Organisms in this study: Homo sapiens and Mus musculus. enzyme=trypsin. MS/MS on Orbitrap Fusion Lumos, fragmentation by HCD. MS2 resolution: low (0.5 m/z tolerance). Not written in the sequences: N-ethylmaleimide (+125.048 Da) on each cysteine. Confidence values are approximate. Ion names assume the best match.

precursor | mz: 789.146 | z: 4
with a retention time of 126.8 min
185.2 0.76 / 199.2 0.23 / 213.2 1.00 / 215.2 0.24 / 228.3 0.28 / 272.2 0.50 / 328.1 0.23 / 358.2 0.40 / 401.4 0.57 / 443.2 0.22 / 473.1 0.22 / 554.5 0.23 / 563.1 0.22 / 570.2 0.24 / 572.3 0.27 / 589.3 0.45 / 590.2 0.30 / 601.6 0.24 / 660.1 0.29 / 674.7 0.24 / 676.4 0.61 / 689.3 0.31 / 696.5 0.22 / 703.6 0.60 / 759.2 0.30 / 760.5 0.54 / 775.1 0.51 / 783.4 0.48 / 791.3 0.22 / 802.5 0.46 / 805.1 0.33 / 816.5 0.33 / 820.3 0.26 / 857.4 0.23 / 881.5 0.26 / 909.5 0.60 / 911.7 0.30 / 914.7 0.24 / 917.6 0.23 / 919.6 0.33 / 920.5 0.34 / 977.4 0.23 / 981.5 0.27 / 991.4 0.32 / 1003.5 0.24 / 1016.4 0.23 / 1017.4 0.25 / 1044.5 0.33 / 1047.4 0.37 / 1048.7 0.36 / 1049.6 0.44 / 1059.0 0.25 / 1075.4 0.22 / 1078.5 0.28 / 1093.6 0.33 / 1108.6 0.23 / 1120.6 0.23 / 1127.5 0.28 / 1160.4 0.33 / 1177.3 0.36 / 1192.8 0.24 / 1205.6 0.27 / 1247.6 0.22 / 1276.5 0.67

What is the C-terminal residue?
It is arginine (R).

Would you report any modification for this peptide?
No, nothing to report.

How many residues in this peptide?
Residue count: 27.

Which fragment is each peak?
y2 (272.2), y3 (401.4), y5 (589.3), y6 (676.4), y7 (791.3), y8 (920.5), y9 (1048.7), y11 (1276.5), y14++ (816.5), y16++ (909.5), y17++ (991.4), y25+++ (981.5), b2 (213.2), b7 (802.5), a2 (185.2)

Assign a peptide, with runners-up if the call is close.
IVLFDTLLEEYSVLNKDIQEDSGMEPR, firm, 99%